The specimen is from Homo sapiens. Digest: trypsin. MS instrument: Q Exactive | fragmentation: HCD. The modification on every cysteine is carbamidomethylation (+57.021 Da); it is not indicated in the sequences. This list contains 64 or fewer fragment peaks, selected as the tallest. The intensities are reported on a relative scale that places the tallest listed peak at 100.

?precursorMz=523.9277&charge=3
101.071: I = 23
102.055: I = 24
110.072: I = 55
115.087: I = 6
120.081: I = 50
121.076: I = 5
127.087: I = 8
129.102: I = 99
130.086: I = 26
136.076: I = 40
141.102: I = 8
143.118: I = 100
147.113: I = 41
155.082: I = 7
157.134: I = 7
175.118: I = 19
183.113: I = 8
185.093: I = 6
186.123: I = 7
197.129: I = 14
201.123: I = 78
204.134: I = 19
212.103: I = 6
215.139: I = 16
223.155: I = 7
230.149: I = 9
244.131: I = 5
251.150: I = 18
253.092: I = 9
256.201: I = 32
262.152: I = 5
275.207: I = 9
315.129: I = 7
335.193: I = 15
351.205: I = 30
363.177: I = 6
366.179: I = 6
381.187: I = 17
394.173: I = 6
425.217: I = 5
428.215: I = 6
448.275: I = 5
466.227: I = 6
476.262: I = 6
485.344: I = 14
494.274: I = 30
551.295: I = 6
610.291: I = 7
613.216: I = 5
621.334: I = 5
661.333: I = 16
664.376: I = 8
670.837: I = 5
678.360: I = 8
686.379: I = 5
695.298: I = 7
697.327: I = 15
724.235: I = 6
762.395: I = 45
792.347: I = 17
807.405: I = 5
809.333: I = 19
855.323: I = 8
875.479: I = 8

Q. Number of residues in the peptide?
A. Length: 14 residues.

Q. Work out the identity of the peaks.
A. y1-H2O 129.102 | immonium H 110.072 | immonium F 120.081 | y1 147.113 | b4 494.274 | y3 351.205 | y1-NH3 130.086 | y2 204.134 | y7 809.333 | b3 381.187 | b6 664.376 | b8 875.479 | b11++ 610.291 | y2-H2O 186.123 | y6 695.298 | int(DHL) 366.179 | b3-H2O 363.177 | y4 466.227 | b4-H2O 476.262 | b2 244.131

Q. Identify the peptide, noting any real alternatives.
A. KDHLIGPNDNDFGK - 99%

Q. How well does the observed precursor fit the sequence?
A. Using the theoretical m/z of 523.9267, one obtains an error of +1.9 ppm.

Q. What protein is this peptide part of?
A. Zinc finger CCCH domain-containing protein 7A (ZC3H7A, Q8IWR0), residues 949 to 962.